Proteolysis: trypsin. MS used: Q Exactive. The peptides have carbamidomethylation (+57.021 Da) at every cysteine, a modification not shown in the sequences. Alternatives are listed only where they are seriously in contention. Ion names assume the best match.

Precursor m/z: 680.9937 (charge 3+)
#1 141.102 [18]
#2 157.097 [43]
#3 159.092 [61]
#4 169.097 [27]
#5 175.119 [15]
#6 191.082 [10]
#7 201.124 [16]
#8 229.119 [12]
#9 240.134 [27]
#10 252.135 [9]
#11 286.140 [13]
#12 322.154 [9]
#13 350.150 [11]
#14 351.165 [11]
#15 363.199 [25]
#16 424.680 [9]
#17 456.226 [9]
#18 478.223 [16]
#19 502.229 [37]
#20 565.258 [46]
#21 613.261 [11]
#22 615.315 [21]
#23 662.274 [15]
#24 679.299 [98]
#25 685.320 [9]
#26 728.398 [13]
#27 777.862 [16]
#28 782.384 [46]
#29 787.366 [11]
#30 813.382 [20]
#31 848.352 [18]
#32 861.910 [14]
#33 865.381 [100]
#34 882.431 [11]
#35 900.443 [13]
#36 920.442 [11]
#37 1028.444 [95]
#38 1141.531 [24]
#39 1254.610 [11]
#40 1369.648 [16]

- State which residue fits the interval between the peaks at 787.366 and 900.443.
  The distance between the peaks is 113.077, which fits the residue mass of leucine or isoleucine (L/I), 113.084.

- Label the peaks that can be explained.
  141.102 (internal PA-CO) | 157.097 (b2+) | 159.092 (imm W) | 169.097 (internal PA) | 175.119 (y1+) | 201.124 (internal VE-CO) | 229.119 (internal VE) | 240.134 (internal PAA) | 286.140 (b3+) | 322.154 (internal YW-CO) | 350.150 (internal YW) | 363.199 (y3+) | 424.680 (y7-NH3++) | 478.223 (y4+) | 502.229 (internal PAAFD) | 565.258 (y5+) | 615.315 (internal PAAFDL) | 662.274 (y6-NH3+) | 679.299 (y6+) | 685.320 (y11++) | 787.366 (b8+) | 848.352 (y7-NH3+) | 865.381 (y7+) | 882.431 (b9-H2O+) | 900.443 (b9+) | 1028.444 (y8+) | 1141.531 (y9+) | 1254.610 (y10+) | 1369.648 (y11+)

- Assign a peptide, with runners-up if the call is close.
  GVEPAAFDLLYWNSDSTR, probability 0.99

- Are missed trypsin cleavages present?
  Missed cleavages: none.